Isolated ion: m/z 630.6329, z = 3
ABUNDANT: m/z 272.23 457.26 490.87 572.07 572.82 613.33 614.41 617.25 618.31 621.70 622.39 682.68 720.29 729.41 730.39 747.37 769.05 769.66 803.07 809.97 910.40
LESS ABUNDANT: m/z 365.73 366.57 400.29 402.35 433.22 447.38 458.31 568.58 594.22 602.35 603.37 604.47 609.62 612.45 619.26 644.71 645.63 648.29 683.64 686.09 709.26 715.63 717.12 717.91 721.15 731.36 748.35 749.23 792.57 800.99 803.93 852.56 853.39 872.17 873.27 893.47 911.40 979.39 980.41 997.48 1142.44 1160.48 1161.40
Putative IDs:
#1 ADVFSQVYSYLC[+57.0215]GQPR, 99%
PTMs: carbamidomethylation on C12
Share of listed intensity explained: 55%
Bond coverage: 13 of 15
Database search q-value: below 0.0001
Residues whose order the peaks leave open: A1-D2, P15-R16
Fragment matches: 272.23 = y2 +PR | 400.29 = y3 +Q | 457.26 = y4 +G | 617.25 = y5 +C[+57.0215] | 730.39 = y6 +L | 365.73 = y6++ | 893.47 = y7 +Y | 490.87 = y8++ +S | 621.70 = y10++ +VY | 686.09 = y11++ +Q | 729.41 = y12++ +S | 803.07 = y13++ +F | 852.56 = y14++ +V | 433.22 = b4 | 648.29 = b6 +SQ | 747.37 = b7 +V | 910.40 = b8 +Y | 997.48 = b9 +S | 1160.48 = b10 +Y | 809.97 = b14++ | 800.99 = b14-H2O++ | 572.07 = y9++ or b10-H2O++ | 980.41 = y8 or b9-NH3 | 458.31 = y4 M+1 | 618.31 = y5 M+1 | 731.36 = y6 M+1 | 748.35 = b7 M+1 | 911.40 = b8 M+1 | 1161.40 = b10 M+1

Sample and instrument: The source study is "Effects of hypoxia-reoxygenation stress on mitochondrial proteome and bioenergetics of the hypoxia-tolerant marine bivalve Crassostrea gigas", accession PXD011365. Organism of origin: Magallana gigas. Sample details: material: gill mitochondria; extract: phosphoprotein-enriched mitochondrial proteins. Cleaved with trypsin. Fragment tolerance: 0.5 m/z.